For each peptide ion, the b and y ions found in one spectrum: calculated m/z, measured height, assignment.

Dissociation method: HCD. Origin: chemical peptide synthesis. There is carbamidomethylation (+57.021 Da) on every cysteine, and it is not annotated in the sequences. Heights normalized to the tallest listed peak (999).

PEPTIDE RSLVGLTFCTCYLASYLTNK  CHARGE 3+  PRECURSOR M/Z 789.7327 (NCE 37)
147.113 239 y1
257.161 47 b5 2+
261.156 535 y2
357.224 148 b3
362.203 815 y3
364.227 104 b7 2+
456.293 319 b4
475.287 443 y4
513.314 492 b5
517.776 49 b9 2+
626.398 775 b6
638.351 255 y5
725.383 585 y6
727.446 999 b7
796.420 717 y7
874.515 851 b8
909.504 397 y8
1034.545 211 b9
1072.567 199 y9
1135.593 146 b10
1232.598 82 y10
1295.624 168 b11
1333.646 69 y11
1458.687 68 b12

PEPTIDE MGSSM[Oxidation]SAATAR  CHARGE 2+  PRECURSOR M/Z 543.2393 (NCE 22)
175.119 145 y1
189.069 383 b2
246.156 186 y2
276.101 341 b3
347.204 385 y3
362.176 144 y7 2+
363.133 127 b4
405.692 287 y8 2+
418.241 607 y4
449.208 970 y9 2+
477.719 615 y10 2+
489.278 395 y5
510.169 236 b5
576.310 999 y6
597.201 94 b6
668.238 82 b7
723.345 582 y7
739.275 100 b8
810.377 524 y8
897.409 406 y9
911.360 59 b10
954.431 782 y10

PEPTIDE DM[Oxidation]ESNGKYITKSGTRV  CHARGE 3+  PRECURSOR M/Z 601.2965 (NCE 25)
118.086 138 y1
263.070 411 b2
274.187 86 y2
324.195 121 y6 2+
374.719 179 y7 2+
392.112 178 b3
431.261 42 y8 2+
432.257 127 y4
479.144 48 b4
512.793 83 y9 2+
519.289 685 y5
578.253 66 b10 2+
605.351 145 y11 2+
642.300 124 b11 2+
647.383 159 y6
662.373 272 y12 2+
685.816 109 b12 2+
705.889 711 y13 2+
748.431 189 y7
770.410 999 y14 2+
842.902 77 b15 2+
941.367 94 b8
1054.451 102 b9
1155.499 81 b10

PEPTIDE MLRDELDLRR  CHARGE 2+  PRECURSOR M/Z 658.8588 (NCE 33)
175.119 999 y1
245.132 26 b2
331.220 13 y2
401.233 111 y6 2+
401.233 111 b3
444.304 312 y3
458.746 12 y7 2+
516.260 175 b4
559.331 12 y4
571.803 210 b9 2+
645.302 76 b5
672.415 26 y5
758.387 36 b6
801.458 78 y6
873.413 679 b7
916.485 35 y7
986.498 31 b8
1142.599 273 b9

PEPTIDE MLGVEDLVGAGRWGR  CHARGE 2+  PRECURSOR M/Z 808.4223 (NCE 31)
175.119 143 y1
232.140 36 y2
245.132 102 b2
302.153 134 b3
380.204 21 y7 2+
401.222 53 b4
418.220 87 y3
429.738 40 y8 2+
486.280 999 y9 2+
530.264 20 b5
543.794 187 y10 2+
608.315 33 y11 2+
631.342 23 y5
645.291 89 b6
657.849 28 y12 2+
686.360 173 y13 2+
702.379 27 y6
742.902 83 y14 2+
758.375 39 b7
759.401 119 y7
858.469 69 y8
971.553 94 y9
1086.580 28 y10
1198.625 126 b12
1215.623 62 y11
1441.726 56 b14

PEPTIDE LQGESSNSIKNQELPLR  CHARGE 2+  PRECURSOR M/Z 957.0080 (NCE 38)
175.119 510 y1
242.150 516 b2
288.203 47 y2
299.171 259 b3
385.256 999 y3
428.214 49 b4
498.340 767 y4
627.382 242 y5
699.889 36 y12 2+
755.441 313 y6
803.353 34 b8
836.437 53 y15 2+
869.484 818 y7
997.579 911 y8
1110.663 316 y9
1197.695 406 y10
1311.738 186 y11
1398.770 209 y12
1485.802 345 y13
1671.866 328 y15

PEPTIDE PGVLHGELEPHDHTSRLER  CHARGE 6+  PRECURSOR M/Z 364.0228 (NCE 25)
155.081 126 b2
175.119 221 y1
252.650 272 b5 2+
254.150 255 b3
281.161 131 b6 2+
300.167 105 y7 3+
304.162 342 y2
330.693 376 y5 2+
345.682 854 b7 2+
367.234 180 b4
381.217 614 y6 2+
384.195 972 y9 3+
402.224 370 b8 2+
416.546 999 y10 3+
449.746 537 y7 2+
466.745 156 b9 2+
507.260 458 y8 2+
559.276 191 y14 3+
575.789 308 y9 2+
624.316 299 y10 2+
690.357 290 b7

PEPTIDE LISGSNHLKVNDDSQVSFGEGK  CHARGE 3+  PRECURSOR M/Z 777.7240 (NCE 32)
147.113 270 y1
204.134 390 y2
227.175 275 b2
390.198 374 y4
537.267 235 y5
624.299 576 y6
723.367 241 y7
938.458 228 y9
1052.998 707 y20 2+
1053.485 999 y10
1282.555 176 y12
1381.623 115 y13
1509.718 132 y14

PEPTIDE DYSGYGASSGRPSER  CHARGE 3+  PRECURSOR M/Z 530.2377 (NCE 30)
175.119 47 y1
279.098 96 b2
304.162 6 y2
351.188 6 y6 2+
366.130 25 b3
394.704 5 y7 2+
423.151 6 b4
438.220 30 y8 2+
473.739 31 y9 2+
488.246 17 y4
502.249 272 y10 2+
583.781 114 y11 2+
612.292 364 y12 2+
643.276 7 b13 2+
655.808 999 y13 2+
737.339 12 y14 2+

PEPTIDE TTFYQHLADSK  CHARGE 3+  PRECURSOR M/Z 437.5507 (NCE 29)
147.113 153 y1
203.103 281 b2
234.145 999 y2
335.680 50 y6 2+
349.172 87 y3
350.171 20 b3
399.709 60 y7 2+
420.209 221 y4
481.241 394 y8 2+
481.740 128 b8 2+
533.293 254 y5
554.775 595 y9 2+
605.299 143 y10 2+
670.352 465 y6
798.410 219 y7
961.474 185 y8
962.473 92 b8